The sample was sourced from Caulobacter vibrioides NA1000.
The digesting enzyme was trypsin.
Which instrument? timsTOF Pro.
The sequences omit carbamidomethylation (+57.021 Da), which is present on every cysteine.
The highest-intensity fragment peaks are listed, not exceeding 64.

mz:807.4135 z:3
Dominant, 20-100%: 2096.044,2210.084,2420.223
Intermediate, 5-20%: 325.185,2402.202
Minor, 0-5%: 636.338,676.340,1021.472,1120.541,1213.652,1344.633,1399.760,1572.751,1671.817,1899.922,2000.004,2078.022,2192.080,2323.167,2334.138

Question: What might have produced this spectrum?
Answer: PLNPVDLVIDHSVMVDNFGNPK (confidence 0.99)

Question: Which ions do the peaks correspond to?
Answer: 2420.223 precursor, 2210.084 y20, 2096.044 y19, 325.185 b3, 2323.167 y21, 2192.080 y20-H2O, 1021.472 y9, 1899.922 y17, 1213.652 b11, 636.338 b6, 1399.760 b13, 1344.633 y12, 2078.022 y19-H2O, 1572.751 y14, 1120.541 y10, 1671.817 y15, 676.340 y6